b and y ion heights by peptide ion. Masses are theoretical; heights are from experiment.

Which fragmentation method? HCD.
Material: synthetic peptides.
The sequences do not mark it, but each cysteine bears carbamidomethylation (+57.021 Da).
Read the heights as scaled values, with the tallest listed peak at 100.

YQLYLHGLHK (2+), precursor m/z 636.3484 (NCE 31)
• 147.113 : 10 "y1"
• 284.172 : 15 "y2"
• 292.129 : 100 "b2"
• 397.256 : 2 "y3"
• 405.213 : 23 "b3"
• 434.245 : 2 "y7++"
• 454.277 : 20 "y4"
• 490.787 : 17 "y8++"
• 554.817 : 9 "y9++"
• 563.296 : 7 "b9++"
• 568.277 : 5 "b4"
• 591.336 : 34 "y5"
• 704.420 : 29 "y6"
• 818.420 : 5 "b6"
• 867.484 : 55 "y7"
• 875.441 : 4 "b7"
• 980.568 : 95 "y8"
• 988.525 : 9 "b8"
• 1108.626 : 1 "y9"
• 1125.584 : 5 "b9"

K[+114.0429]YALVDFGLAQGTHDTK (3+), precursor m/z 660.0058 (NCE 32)
• 136.074 : 55 "imm Y"
• 147.113 : 42 "y1"
• 248.160 : 24 "y2"
• 363.187 : 8 "y3"
• 406.208 : 12 "b2"
• 429.209 : 17 "y8++"
• 477.246 : 24 "b3"
• 500.246 : 20 "y4"
• 514.262 : 8 "y10++"
• 587.796 : 16 "y11++"
• 590.330 : 27 "b4"
• 601.294 : 16 "y5"
• 645.310 : 9 "y12++"
• 658.315 : 73 "y6"
• 689.398 : 15 "b5"
• 694.844 : 10 "y13++"
• 751.386 : 13 "y14++"
• 786.374 : 39 "y7"
• 804.425 : 62 "b6"
• 857.411 : 100 "y8"
• 951.493 : 13 "b7"
• 970.495 : 23 "y9"
• 1008.515 : 74 "b8"
• 1027.517 : 46 "y10"
• 1174.585 : 20 "y11"
• 1289.612 : 17 "y12"

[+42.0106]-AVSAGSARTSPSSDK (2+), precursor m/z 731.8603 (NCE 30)
• 147.113 : 48 "y1"
• 213.123 : 67 "b2"
• 262.140 : 38 "y2"
• 300.155 : 35 "b3"
• 349.172 : 33 "y3"
• 371.193 : 11 "b4"
• 428.214 : 13 "b5"
• 436.204 : 8 "y4"
• 474.741 : 3 "y9++"
• 515.246 : 13 "b6"
• 518.257 : 9 "y10++"
• 533.257 : 49 "y5"
• 546.768 : 22 "y11++"
• 582.286 : 29 "y12++"
• 620.289 : 11 "y6"
• 625.802 : 100 "y13++"
• 675.336 : 68 "y14++"
• 721.336 : 10 "y7"
• 742.384 : 12 "b8"
• 843.432 : 7 "b9"
• 877.437 : 10 "y8"
• 930.464 : 42 "b10"
• 948.474 : 15 "y9"
• 1027.517 : 1 "b11"
• 1035.506 : 21 "y10"
• 1092.528 : 66 "y11"
• 1114.549 : 19 "b12"
• 1163.565 : 37 "y12"
• 1201.581 : 18 "b13"
• 1250.597 : 62 "y13"
• 1316.608 : 44 "b14"
• 1349.666 : 3 "y14"

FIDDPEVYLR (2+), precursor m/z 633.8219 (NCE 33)
• 175.119 : 9 "y1"
• 261.160 : 17 "b2"
• 288.203 : 3 "y2"
• 376.187 : 6 "b3"
• 388.719 : 7 "y6++"
• 451.266 : 7 "y3"
• 491.214 : 4 "b4"
• 550.335 : 9 "y4"
• 679.377 : 5 "y5"
• 776.430 : 100 "y6"
• 891.457 : 17 "y7"
• 1006.484 : 68 "y8"
• 1119.568 : 5 "y9"

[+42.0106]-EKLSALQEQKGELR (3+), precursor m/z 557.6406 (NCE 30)
• 175.119 : 5 "y1"
• 288.203 : 22 "y2"
• 300.155 : 5 "b2"
• 301.685 : 2 "y5++"
• 365.714 : 2 "y6++"
• 413.239 : 15 "b3"
• 417.246 : 2 "y3"
• 430.235 : 2 "y7++"
• 474.267 : 23 "y4"
• 494.265 : 7 "y8++"
• 500.271 : 3 "b4"
• 550.807 : 16 "y9++"
• 571.309 : 4 "b5"
• 586.325 : 18 "y10++"
• 602.362 : 14 "y5"
• 629.841 : 100 "y11++"
• 684.393 : 3 "b6"
• 686.383 : 77 "y12++"
• 692.359 : 2 "b12++"
• 730.421 : 10 "y6"
• 750.431 : 14 "y13++"
• 812.451 : 1 "b7"
• 859.463 : 15 "y7"
• 941.494 : 1 "b8"
• 987.522 : 9 "y8"
• 1100.606 : 2 "y9"
• 1171.643 : 1 "y10"

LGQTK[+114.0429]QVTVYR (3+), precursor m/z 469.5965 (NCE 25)
• 171.113 : 7 "b2"
• 175.119 : 5 "y1"
• 269.653 : 6 "y4++"
• 299.171 : 7 "b3"
• 319.187 : 2 "y5++"
• 321.682 : 4 "b5++"
• 338.182 : 16 "y2"
• 383.216 : 2 "y6++"
• 385.711 : 9 "b6++"
• 400.219 : 7 "b4"
• 435.246 : 3 "b7++"
• 437.251 : 28 "y3"
• 485.769 : 2 "b8++"
• 504.285 : 7 "y7++"
• 538.298 : 100 "y4"
• 554.809 : 11 "y8++"
• 618.838 : 5 "y9++"
• 637.367 : 39 "y5"
• 642.357 : 7 "b5"
• 647.349 : 20 "y10++"
• 765.425 : 17 "y6"
• 770.416 : 18 "b6"
• 869.484 : 3 "b7"
• 1007.563 : 2 "y7"
• 1108.611 : 1 "y8"

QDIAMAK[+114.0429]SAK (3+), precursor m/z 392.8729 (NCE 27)
• 147.113 : 25 "y1"
• 218.150 : 19 "y2"
• 244.093 : 20 "b2"
• 274.164 : 4 "y4++"
• 305.182 : 75 "y3"
• 309.682 : 18 "y5++"
• 357.177 : 22 "b3"
• 375.202 : 13 "y6++"
• 410.721 : 11 "y7++"
• 428.214 : 37 "b4"
• 547.320 : 58 "y4"
• 559.254 : 6 "b5"
• 618.357 : 100 "y5"
• 630.292 : 6 "b6"
• 749.397 : 28 "y6"
• 820.435 : 24 "y7"

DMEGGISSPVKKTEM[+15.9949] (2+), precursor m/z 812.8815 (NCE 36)
• 166.053 : 54 "y1"
• 247.075 : 100 "b2"
• 295.096 : 14 "y2"
• 376.117 : 37 "b3"
• 396.144 : 24 "y3"
• 424.731 : 22 "y7++"
• 433.139 : 13 "b4"
• 468.247 : 16 "y8++"
• 490.160 : 92 "b5"
• 511.763 : 24 "y9++"
• 524.238 : 78 "y4"
• 568.305 : 10 "y10++"
• 596.816 : 15 "y11++"
• 603.244 : 17 "b6"
• 625.326 : 32 "y12++"
• 652.333 : 61 "y5"
• 665.837 : 5 "b13++"
• 689.848 : 24 "y13++"
• 730.359 : 9 "b14++"
• 751.402 : 10 "y6"
• 755.368 : 10 "y14++"
• 777.308 : 3 "b8"
• 848.455 : 92 "y7"
• 935.487 : 34 "y8"
• 1022.519 : 70 "y9"
• 1135.603 : 7 "y10"
• 1192.624 : 8 "y11"
• 1229.620 : 7 "b12"
• 1249.646 : 17 "y12"
• 1330.667 : 3 "b13"
• 1378.688 : 3 "y13"

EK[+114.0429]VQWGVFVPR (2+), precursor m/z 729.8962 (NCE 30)
• 175.119 : 17 "y1"
• 272.172 : 77 "y2"
• 371.240 : 20 "y3"
• 372.188 : 32 "b2"
• 471.256 : 24 "b3"
• 518.309 : 43 "y4"
• 617.377 : 12 "y5"
• 674.398 : 92 "y6"
• 860.478 : 86 "y7"
• 988.536 : 100 "y8"
• 1087.605 : 98 "y9"

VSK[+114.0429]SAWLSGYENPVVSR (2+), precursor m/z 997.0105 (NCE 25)
• 175.119 : 8 "y1"
• 262.151 : 19 "y2"
• 361.219 : 13 "y3"
• 429.246 : 12 "b3"
• 516.278 : 10 "b4"
• 557.341 : 21 "y5"
• 587.315 : 16 "b5"
• 671.383 : 15 "y6"
• 773.394 : 30 "b6"
• 800.426 : 13 "y7"
• 886.478 : 38 "b7"
• 903.960 : 15 "y15++"
• 963.489 : 6 "y8"
• 973.510 : 14 "b8"
• 1020.511 : 42 "y9"
• 1030.532 : 5 "b9"
• 1107.543 : 100 "y10"
• 1193.595 : 5 "b10"
• 1220.627 : 51 "y11"
• 1406.706 : 38 "y12"
• 1436.680 : 5 "b12"
• 1477.743 : 15 "y13"
• 1564.775 : 20 "y14"

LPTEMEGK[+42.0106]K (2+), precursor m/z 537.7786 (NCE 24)
• 147.113 : 2 "y1"
• 211.144 : 8 "b2"
• 312.192 : 2 "b3"
• 374.240 : 4 "y3"
• 432.710 : 6 "y7++"
• 441.234 : 2 "b4"
• 481.237 : 100 "y8++"
• 503.282 : 4 "y4"
• 634.323 : 9 "y5"
• 701.317 : 1 "b6"
• 763.365 : 8 "y6"
• 864.413 : 25 "y7"
• 928.444 : 2 "b8"
• 961.466 : 13 "y8"

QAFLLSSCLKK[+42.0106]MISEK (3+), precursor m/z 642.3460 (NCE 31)
• 147.113 : 18 "y1"
• 200.103 : 14 "b2"
• 347.171 : 12 "b3"
• 363.187 : 21 "y3"
• 476.271 : 5 "y4"
• 589.817 : 13 "y9++"
• 607.312 : 11 "y5"
• 633.333 : 25 "y10++"
• 676.849 : 100 "y11++"
• 733.391 : 90 "y12++"
• 777.417 : 18 "y6"
• 789.933 : 34 "y13++"
• 863.468 : 40 "y14++"
• 898.986 : 5 "y15++"
• 905.512 : 16 "y7"
• 1018.597 : 8 "y8"
• 1352.691 : 9 "y11"

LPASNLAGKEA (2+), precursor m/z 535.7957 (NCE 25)
• 211.144 : 9 "b2"
• 219.098 : 5 "y2"
• 282.181 : 5 "b3"
• 347.193 : 2 "y3"
• 369.213 : 2 "b4"
• 404.214 : 8 "y4"
• 426.751 : 2 "b9++"
• 430.727 : 1 "y9++"
• 475.251 : 10 "y5"
• 479.254 : 100 "y10++"
• 483.256 : 5 "b5"
• 491.272 : 33 "b10++"
• 588.335 : 4 "y6"
• 596.340 : 5 "b6"
• 667.377 : 7 "b7"
• 702.378 : 4 "y7"
• 724.399 : 4 "b8"
• 789.410 : 10 "y8"
• 852.494 : 10 "b9"
• 860.447 : 21 "y9"
• 957.500 : 13 "y10"